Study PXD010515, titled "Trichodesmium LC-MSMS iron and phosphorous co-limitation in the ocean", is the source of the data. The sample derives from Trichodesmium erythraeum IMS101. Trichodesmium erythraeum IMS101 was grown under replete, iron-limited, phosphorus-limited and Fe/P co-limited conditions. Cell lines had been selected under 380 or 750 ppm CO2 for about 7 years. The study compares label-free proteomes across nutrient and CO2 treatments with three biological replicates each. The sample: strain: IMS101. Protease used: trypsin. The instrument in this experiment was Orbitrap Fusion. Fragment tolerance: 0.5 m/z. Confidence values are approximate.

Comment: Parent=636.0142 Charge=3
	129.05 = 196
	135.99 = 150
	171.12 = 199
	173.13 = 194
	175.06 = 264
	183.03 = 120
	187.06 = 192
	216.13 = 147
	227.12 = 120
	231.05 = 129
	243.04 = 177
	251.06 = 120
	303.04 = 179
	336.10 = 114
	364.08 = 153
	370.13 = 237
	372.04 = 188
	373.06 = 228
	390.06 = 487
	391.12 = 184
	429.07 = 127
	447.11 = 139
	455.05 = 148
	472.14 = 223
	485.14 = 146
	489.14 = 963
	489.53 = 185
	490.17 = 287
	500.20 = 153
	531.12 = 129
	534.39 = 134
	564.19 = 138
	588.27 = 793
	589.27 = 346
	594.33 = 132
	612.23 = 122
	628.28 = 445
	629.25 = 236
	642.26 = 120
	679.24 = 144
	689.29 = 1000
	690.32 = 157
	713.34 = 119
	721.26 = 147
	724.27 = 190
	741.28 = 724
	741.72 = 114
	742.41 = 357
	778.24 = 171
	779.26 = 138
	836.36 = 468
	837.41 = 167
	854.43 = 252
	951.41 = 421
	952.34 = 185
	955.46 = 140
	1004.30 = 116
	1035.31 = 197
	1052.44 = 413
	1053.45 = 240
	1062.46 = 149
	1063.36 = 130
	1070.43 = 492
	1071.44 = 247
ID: KQLEELLTDFTVVSQR 0.99
Formula: C84H140N22O28; Theoretical neutral mass: 1905.0207 Da; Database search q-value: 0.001; From protein: RuBisCO accumulation factor 1 (raf1, Q10XM9); Precursor neutral mass: 1905.021 Da; Stretches of unproven order: K1-Q2
Annotation:
	129.05 = 196 "b2²⁺"
	135.99 = 150 "none"
	171.12 = 199 "none"
	173.13 = 194 "none"
	175.06 = 264 "y1"
	183.03 = 120 "none"
	187.06 = 192 "none"
	216.13 = 147 "none"
	227.12 = 120 "none"
	231.05 = 129 "none"
	243.04 = 177 "none"
	251.06 = 120 "none"
	303.04 = 179 "y2"
	336.10 = 114 "none"
	364.08 = 153 "none"
	370.13 = 237 "b3"
	372.04 = 188 "none"
	373.06 = 228 "y3-NH3"
	390.06 = 487 "y3"
	391.12 = 184 "y3 13C"
	429.07 = 127 "none"
	447.11 = 139 "none"
	455.05 = 148 "none"
	472.14 = 223 "y4-NH3"
	485.14 = 146 "none"
	489.14 = 963 "y4"
	489.53 = 185 "none"
	490.17 = 287 "none"
	500.20 = 153 "none"
	531.12 = 129 "none"
	534.39 = 134 "none"
	564.19 = 138 "none"
	588.27 = 793 "y5"
	589.27 = 346 "y5 13C"
	594.33 = 132 "none"
	612.23 = 122 "none"
	628.28 = 445 "b5"
	629.25 = 236 "b5 13C"
	642.26 = 120 "none"
	679.24 = 144 "none"
	689.29 = 1000 "y6"
	690.32 = 157 "y6 13C"
	713.34 = 119 "a6"
	721.26 = 147 "none"
	724.27 = 190 "b6-NH3"
	741.28 = 724 "b6"
	741.72 = 114 "none"
	742.41 = 357 "none"
	778.24 = 171 "none"
	779.26 = 138 "none"
	836.36 = 468 "y7"
	837.41 = 167 "none"
	854.43 = 252 "b7"
	951.41 = 421 "y8"
	952.34 = 185 "y8 13C"
	955.46 = 140 "b8"
	1004.30 = 116 "none"
	1035.31 = 197 "none"
	1052.44 = 413 "y9"
	1053.45 = 240 "y9 13C"
	1062.46 = 149 "none"
	1063.36 = 130 "none"
	1070.43 = 492 "b9"
	1071.44 = 247 "b9 13C"